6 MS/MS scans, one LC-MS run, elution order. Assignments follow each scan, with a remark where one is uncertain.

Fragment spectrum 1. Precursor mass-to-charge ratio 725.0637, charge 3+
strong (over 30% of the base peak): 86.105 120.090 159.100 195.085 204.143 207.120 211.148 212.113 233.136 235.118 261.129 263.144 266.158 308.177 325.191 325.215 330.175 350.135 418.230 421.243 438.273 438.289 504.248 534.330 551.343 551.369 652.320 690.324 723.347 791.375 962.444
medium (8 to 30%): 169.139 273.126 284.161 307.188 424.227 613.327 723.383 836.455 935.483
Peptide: NPLLIPVSSGPYVIASFDVGK
Assignment confidence: 90%
Not ruled out: nothing close
Theoretical neutral mass: 2172.1831 Da
Intensity explained: 32%
Observed mass: 2172.169 Da
Order not shown by the fragments: N1-L3, P6-Y12, S16-F17, D18-K21
Annotated peaks:
int. PVS 284.161
b3-H2O 307.188
b3 325.191
int. SFD 350.135
y4 418.230
b4-NH3 421.243
b4 438.273
b5-NH3 534.330
b5 551.343
y6 652.320
y7 723.383
y8 836.455
y9 935.483

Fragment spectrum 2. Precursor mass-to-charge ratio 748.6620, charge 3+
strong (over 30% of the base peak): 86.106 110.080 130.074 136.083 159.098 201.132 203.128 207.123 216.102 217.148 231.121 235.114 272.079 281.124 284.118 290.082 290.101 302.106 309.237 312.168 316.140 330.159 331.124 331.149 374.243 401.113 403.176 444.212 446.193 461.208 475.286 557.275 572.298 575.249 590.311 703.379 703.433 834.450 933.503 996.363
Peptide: AYEC[+57.0215]ELDDWEVMIDTNIK
Assignment confidence: 90%
Not ruled out: nothing close
Theoretical neutral mass: 2242.9762 Da
Intensity explained: 32%
Observed mass: 2242.964 Da
Order not shown by the fragments: A1-Y2, E3-D8, W9-E10, N16-K18
Annotated peaks:
b2 235.114
int. DTN 331.124
y3 374.243
int. IDTN 444.212
int. MIDT 461.208
y4 475.286
y5-H2O 572.298
y5 590.311
y6 703.379
y7 834.450
y8 933.503
b8 996.363

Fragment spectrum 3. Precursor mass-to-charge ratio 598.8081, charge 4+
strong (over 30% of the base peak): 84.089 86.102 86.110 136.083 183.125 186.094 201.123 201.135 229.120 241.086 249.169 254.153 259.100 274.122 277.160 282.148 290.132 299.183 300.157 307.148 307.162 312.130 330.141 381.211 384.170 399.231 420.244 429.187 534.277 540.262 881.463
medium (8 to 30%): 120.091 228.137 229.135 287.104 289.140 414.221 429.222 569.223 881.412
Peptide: EVAVLGGGDTAVEEAIYLANIC[+57.0215]K
Assignment confidence: 90%
Not ruled out: nothing close
Theoretical neutral mass: 2391.1992 Da
Intensity explained: 36%
Observed mass: 2391.203 Da
Order not shown by the fragments: E1-V2, L5-I16, Y17-A19, C22-K23
Annotated peaks:
a2 201.123
int. LGG 228.137
b2 229.120
b3-H2O 282.148
int. GGGD 287.104
y2-H2O 289.140
b3 300.157
y2 307.148
b4-H2O 381.211
b4 399.231
y3 420.244
y4 534.277
y7 881.463

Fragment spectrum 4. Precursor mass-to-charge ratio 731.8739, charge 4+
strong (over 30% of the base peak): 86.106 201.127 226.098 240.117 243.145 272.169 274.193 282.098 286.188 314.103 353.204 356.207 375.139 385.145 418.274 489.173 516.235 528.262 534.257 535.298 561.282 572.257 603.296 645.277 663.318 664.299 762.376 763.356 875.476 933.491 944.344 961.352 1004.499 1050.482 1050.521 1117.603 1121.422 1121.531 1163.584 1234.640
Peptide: KLDTLSYNDALIGDIEVMDDTAISLAK
Assignment confidence: 60%
Not ruled out: nothing close
Observed mass: 2923.466 Da
Annotated peaks:
y2-NH3 201.127
y4 418.274
b10++ 561.282
y9 933.491
b9 1050.521
b10 1121.531
y11 1163.584
b11 1234.640
Likely also present: QDMVDDQELLELVEMEVR/3 at m/z 731.01, with y2 274.193, b3 375.139, y5 663.318, y6 762.376, y7 875.476, b8 961.352, y9 1117.603

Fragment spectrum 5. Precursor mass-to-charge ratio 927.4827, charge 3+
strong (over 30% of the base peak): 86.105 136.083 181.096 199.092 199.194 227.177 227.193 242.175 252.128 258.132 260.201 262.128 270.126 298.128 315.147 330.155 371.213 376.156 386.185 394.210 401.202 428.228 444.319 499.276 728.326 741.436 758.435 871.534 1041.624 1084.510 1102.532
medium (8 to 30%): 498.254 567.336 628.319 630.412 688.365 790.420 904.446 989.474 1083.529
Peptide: LLEFNADTPTMLYETAVIQWALLK
Assignment confidence: 90%
Not ruled out: nothing close
Theoretical neutral mass: 2779.4506 Da
Intensity explained: 38%
Observed mass: 2779.426 Da
Order not shown by the fragments: E3-A6, D7-T8, P9-T10, M11-T15, A16-V17, A21-L22, L23-K24
Annotated peaks:
b2 227.177
y2 260.201
y6-NH3++ 371.213
int. QWA 386.185
int. ETAV 401.202
int. IQW 428.228
y4 444.319
y5 630.412
b6 688.365
y6-NH3 741.436
y6 758.435
y7 871.534
b8 904.446
y9 1041.624
b10-H2O 1084.510
b10 1102.532

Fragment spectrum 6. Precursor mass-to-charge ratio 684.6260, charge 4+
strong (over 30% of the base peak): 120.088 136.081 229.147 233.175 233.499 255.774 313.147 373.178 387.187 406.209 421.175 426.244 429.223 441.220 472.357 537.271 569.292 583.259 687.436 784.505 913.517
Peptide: VSEGIISLYEQLTEIFEPSQLVLK
Assignment confidence: 60%
Not ruled out: nothing close
Observed mass: 2734.475 Da
Annotated peaks:
b4 373.178
int. SEGI 387.187
int. LYE 406.209
int. YEQ 421.175
int. PSQL 426.244
y4 472.357
y7 784.505

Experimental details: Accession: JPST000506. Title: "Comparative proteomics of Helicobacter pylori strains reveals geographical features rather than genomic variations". The sample: organism: Helicobacter pylori. Proteins were cut into peptides with trypsin.